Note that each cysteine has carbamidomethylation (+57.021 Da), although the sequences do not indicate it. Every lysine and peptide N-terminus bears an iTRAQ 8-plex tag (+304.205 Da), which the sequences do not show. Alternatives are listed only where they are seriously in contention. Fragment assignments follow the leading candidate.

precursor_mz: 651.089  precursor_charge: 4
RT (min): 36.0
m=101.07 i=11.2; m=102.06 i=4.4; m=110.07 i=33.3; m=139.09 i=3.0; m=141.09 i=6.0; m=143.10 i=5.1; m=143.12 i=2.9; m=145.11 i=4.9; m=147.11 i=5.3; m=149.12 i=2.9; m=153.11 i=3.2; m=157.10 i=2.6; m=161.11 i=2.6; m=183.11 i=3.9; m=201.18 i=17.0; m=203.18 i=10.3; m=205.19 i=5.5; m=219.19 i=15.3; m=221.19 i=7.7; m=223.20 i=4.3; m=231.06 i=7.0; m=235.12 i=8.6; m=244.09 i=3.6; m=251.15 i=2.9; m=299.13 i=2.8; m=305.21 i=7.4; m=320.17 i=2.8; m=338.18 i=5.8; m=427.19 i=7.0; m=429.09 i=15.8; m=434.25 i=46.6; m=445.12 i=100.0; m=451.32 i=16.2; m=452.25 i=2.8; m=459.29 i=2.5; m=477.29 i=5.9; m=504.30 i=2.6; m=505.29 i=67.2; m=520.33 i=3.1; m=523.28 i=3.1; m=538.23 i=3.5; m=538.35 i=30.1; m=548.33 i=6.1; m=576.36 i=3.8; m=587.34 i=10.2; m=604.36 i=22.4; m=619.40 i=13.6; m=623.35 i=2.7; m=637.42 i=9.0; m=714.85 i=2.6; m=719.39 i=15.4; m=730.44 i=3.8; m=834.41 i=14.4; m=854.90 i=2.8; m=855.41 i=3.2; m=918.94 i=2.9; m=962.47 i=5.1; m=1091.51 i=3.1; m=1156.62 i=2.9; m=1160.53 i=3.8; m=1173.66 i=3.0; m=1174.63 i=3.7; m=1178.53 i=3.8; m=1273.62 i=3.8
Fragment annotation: none made
Peptide candidates: no reliable match
Precursor neutral mass: 2600.327 Da

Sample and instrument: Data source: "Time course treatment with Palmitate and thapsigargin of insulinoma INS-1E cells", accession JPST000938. Species sampled: Rattus rattus. The sample: material: INS-1E insulinoma cells; strain: INS-1E. Proteins were cut into peptides with trypsin. The mass spectrometer used was LTQ Orbitrap Velos, with HCD as the fragmentation method.